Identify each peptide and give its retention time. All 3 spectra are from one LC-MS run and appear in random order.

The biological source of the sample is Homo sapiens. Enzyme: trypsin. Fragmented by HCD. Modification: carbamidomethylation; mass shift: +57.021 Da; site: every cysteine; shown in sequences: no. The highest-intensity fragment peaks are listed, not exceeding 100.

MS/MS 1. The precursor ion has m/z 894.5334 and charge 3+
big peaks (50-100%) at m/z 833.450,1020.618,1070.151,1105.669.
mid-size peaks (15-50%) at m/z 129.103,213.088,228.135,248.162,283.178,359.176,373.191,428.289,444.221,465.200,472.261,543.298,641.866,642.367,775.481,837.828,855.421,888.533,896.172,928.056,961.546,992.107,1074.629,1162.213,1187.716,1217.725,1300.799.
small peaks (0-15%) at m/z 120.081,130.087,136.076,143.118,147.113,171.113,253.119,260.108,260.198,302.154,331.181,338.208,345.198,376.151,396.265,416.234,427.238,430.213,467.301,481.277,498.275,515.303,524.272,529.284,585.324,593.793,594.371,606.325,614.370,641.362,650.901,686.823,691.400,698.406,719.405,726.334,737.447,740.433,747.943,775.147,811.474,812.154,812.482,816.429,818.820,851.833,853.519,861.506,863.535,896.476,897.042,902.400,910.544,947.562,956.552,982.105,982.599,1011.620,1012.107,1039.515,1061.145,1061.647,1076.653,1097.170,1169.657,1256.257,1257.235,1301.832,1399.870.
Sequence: VAGMLAVGKEVNLVLLLKNLSRDTK (prob. 0.99)
Assignments: 1020.618 [y18^2] | 1105.669 [y20^2] | 1070.151 [y19^2] | 833.450 [y7] | 543.298 [b6] | 228.135 [b3] | 961.546 [y8] | 1162.213 [y21^2] | 642.367 [b7] | 1074.629 [y9] | 373.191 [int AGML] | 248.162 [y2] | 1217.725 [b23^2] | 1300.799 [y11] | 837.828 [y23^3] | 472.261 [b5] | 1187.716 [y10] | 359.176 [b4] | 888.533 [p-18^3] | 641.866 [b13^2] | 928.056 [y16^2] | 129.103 [y1-18] | 992.107 [y17^2] | 861.506 [y24^3] | 585.324 [b12^2] | 606.325 [y5] | 331.181 [a4] | 1012.107 [y18-17^2] | 515.303 [a6] | 691.400 [b14^2] | 171.113 [b2] | 1399.870 [y12] | 260.108 [int AGM] | 719.405 [y6] | 147.113 [y1] | 302.154 [int GML] | 1061.647 [y19-17^2] | 982.599 [b19^2 isotope] | 863.535 [y15^2] | 1011.620 [y18-18^2] | 143.118 [a2] | 747.943 [b15^2] | 481.277 [y8^2] | 650.901 [y11^2] | 816.429 [y7-17] | 1061.145 [y19-18^2] | 818.820 [y22^3] | 130.087 [y1-17] | 982.105 [b19^2] | 614.370 [a7]
Eluted at 64.3 min

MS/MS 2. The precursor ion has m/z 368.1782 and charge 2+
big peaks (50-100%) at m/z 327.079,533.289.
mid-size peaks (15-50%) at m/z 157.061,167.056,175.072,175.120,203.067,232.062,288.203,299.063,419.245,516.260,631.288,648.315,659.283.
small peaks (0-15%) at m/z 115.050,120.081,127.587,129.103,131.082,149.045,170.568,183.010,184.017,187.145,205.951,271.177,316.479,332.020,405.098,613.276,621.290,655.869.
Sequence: SDNMIR (prob. 0.99)
Assignments: 533.289 [y4] | 175.120 [y1] | 175.072 [a2] | 516.260 [y4-17] | 288.203 [y2] | 419.245 [y3] | 648.315 [y5] | 631.288 [y5-17] | 203.067 [b2] | 271.177 [y2-17]
Eluted at 25.4 min

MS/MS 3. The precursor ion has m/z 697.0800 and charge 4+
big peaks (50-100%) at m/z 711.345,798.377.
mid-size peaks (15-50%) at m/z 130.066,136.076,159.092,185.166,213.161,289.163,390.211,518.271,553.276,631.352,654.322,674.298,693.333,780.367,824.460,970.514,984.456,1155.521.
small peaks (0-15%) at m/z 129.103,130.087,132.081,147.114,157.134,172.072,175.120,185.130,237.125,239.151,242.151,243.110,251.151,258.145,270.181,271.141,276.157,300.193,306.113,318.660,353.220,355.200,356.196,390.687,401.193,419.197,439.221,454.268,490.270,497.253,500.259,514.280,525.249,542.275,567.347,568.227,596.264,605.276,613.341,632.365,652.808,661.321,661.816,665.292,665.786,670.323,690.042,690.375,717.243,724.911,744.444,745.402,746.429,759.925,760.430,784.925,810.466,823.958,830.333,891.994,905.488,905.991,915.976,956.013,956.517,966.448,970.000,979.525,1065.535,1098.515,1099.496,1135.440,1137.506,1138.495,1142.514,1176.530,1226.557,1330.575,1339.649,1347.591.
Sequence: VLSAM[Oxidation]INSNDDNGVLAGNWSGTYTGGR (prob. 0.99)
Assignments: 711.345 [y7] | 798.377 [y8] | 159.092 [imm W] | 553.276 [y5] | 390.211 [y4] | 780.367 [y8-18] | 185.166 [a2] | 654.322 [y6] | 518.271 [b5] | 213.161 [b2] | 693.333 [y7-18] | 289.163 [y3] | 631.352 [b6] | 136.076 [imm Y] | 984.456 [y9] | 1155.521 [y11] | 1347.591 [b13] | 185.130 [int LA] | 356.196 [int LAGN] | 306.113 [int SAM[Oxidation]] | 1226.557 [y12] | 419.197 [int LSAM[Oxidation]] | 1330.575 [b13-17] | 966.448 [y9-18] | 243.110 [int AGN] | 661.816 [y13-17^2] | 157.134 [int LA-28] | 745.402 [b7] | 1138.495 [y11-17] | 172.072 [int NG] | 1137.506 [y11-18] | 353.220 [b4-18] | 300.193 [b3] | 270.181 [int GVL] | 500.259 [b5-18] | 175.120 [y1] | 242.151 [int LAG] | 1176.530 [b11] | 661.321 [y13-18^2] | 271.141 [int NGV] | 613.341 [b6-18] | 490.270 [a5] | 1339.649 [y13] | 605.276 [y12-17^2] | 318.660 [y6-18^2] | 670.323 [y13^2] | 390.687 [y8-18^2] | 454.268 [b5-64]
Eluted at 47.4 min